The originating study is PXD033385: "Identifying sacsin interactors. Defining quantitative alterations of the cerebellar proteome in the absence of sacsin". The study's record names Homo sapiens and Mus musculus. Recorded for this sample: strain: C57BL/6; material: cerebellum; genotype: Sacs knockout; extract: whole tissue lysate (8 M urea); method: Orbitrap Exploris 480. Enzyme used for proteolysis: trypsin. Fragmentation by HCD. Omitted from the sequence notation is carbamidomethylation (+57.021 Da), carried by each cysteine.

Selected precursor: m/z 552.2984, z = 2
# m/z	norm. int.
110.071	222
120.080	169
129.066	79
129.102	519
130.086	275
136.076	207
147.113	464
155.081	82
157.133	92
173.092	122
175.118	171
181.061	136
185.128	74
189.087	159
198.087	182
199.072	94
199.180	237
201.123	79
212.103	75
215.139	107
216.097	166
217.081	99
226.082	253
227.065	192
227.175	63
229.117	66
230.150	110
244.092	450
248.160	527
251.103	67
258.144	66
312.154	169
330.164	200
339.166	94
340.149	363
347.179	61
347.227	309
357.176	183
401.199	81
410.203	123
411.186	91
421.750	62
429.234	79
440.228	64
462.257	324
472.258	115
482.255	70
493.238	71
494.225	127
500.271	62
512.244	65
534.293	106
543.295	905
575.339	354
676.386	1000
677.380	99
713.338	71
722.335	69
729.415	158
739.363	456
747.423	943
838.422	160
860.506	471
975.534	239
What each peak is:
y6 676.39
y7 747.42
precursor-H2O++ 543.30
y2 248.16
y1-H2O 129.10
y8 860.51
y1 147.11
b7-H2O 739.36
b2 244.09
b3-NH3 340.15
y5 575.34
y4 462.26
y3 347.23
y1-NH3 130.09
b2-H2O 226.08
y9 975.53
internal TLD 330.16
b2-NH3 227.07
b3 357.18
internal TLD-H2O 312.15
a2 216.10
b8-H2O 838.42
y7-H2O 729.42
b4-H2O 410.20
internal AT 173.09
y2-H2O 230.15
internal TL 215.14
b3-H2O 339.17
internal LA-CO 157.13
b4-NH3 411.19
internal AT-H2O 155.08
internal VT 201.12
internal TLDV 429.23
internal LA 185.13
internal DL 229.12
y8-H2O++ 421.75
Likeliest peptide: QDLATLDVTK
Match confidence: 0.99
Modifications: none | Error: -4.3 ppm | Explained intensity: 77%